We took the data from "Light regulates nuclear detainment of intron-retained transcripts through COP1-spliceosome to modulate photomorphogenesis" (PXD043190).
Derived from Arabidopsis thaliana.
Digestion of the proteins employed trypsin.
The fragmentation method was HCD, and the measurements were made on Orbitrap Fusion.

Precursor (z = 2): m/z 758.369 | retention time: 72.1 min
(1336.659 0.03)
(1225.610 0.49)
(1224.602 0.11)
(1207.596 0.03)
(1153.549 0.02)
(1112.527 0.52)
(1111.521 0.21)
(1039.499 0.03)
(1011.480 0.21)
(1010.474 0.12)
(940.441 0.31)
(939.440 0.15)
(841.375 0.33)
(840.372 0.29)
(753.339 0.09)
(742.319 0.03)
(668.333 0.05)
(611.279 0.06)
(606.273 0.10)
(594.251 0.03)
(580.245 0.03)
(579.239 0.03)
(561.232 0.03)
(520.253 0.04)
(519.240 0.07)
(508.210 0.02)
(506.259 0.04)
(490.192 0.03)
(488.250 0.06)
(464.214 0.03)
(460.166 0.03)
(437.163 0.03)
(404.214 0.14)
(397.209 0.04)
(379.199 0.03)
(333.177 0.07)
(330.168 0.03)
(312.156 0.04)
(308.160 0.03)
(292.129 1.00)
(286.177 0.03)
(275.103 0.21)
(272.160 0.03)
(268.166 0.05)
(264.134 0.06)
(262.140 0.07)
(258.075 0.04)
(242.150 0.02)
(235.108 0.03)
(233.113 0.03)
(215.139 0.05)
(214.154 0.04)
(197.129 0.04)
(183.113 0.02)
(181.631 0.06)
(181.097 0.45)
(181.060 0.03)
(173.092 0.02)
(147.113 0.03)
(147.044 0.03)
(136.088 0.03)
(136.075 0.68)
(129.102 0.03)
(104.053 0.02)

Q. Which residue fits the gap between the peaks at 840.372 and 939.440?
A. The gap amounts to 99.068; the matching residue is valine (V) at residue mass 99.068.

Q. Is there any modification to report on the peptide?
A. No, none to report.

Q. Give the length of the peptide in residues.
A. Length: 14 residues.

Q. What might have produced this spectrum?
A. YQITAVSFSDAADK
How sure: near certain
Next best: n/a

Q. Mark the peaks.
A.
| m/z | ion |
|---|---|
| 147.113 | y1 |
| 262.140 | y2 |
| 333.177 | y3 |
| 404.214 | y4 |
| 519.240 | y5 |
| 606.273 | y6 |
| 753.339 | y7 |
| 840.372 | y8 |
| 939.440 | y9 |
| 1010.474 | y10 |
| 1111.521 | y11 |
| 1224.602 | y12 |
| 292.129 | b2 |
| 506.259 | b4 |
| 1112.527 | b10 |
| 129.102 | y1-H2O |
| 275.103 | b2-NH3 |
| 488.250 | b4-H2O |
| 264.134 | a2 |
| 173.092 | internal TA |
| 197.129 | internal IT-H2O |
| 214.154 | internal QI-CO |
| 215.139 | internal IT |
| 235.108 | internal SF |
| 242.150 | internal QI |
| 268.166 | internal ITA-H2O |
| 272.160 | internal TAV |
| 286.177 | internal ITA |
| 437.163 | internal SFSD |
| 136.075 | Y immonium |